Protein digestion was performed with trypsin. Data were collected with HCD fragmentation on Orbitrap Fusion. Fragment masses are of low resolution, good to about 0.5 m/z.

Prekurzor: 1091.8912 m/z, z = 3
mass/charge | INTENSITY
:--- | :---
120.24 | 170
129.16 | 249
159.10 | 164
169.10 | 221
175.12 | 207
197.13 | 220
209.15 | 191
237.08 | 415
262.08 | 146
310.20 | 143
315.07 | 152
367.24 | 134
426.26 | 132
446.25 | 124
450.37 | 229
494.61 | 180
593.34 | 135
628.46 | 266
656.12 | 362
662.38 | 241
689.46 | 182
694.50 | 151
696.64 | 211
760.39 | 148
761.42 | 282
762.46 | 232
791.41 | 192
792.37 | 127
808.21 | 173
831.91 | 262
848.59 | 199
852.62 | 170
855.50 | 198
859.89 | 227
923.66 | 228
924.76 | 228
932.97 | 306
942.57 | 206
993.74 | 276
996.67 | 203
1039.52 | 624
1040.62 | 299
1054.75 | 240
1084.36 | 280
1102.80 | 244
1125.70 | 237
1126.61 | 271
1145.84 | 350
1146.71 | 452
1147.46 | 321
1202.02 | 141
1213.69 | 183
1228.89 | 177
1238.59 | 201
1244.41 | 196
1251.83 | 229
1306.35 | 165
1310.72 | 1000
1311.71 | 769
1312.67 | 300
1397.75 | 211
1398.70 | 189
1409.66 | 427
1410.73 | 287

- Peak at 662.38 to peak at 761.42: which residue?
  The gap comes to 99.04. The residue that fits is valine (V), residue mass 99.07.

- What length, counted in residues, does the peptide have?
  Number of residues: 33.

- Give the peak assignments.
  y_1 at 175.12; y_2 at 262.08; y_4 at 446.25; y_5 at 593.34; y_6 at 694.50; y_8 at 942.57; y_9 at 1039.52; y_10 at 1126.61; y_12 at 1310.72; y_12++ at 656.12; y_13 at 1397.75; y_18++ at 932.97; b_2 at 237.08; b_7 at 662.38; b_8 at 761.42; b_9 at 848.59; b_15 at 1409.66; b_18++ at 859.89; y_22-H2O++ at 1125.70; a_2 at 209.15; y_11 or y_24++ at 1213.69; y_9 isotope at 1040.62; y_12 isotope at 1311.71; y_13 isotope at 1398.70; b_15 isotope at 1410.73

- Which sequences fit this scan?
  HVPASAVVSSAMNSAPVLGTSPSSPTFTFALSR
Chance of being right: 99%
Close rivals: none

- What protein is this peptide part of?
  Rho GTPase-activating protein 23 (Arhgap23, Q69ZH9), residues 559 to 591.

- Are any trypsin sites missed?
  There are none.

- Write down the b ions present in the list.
  b2, b7, b8, b9, b15 and b18.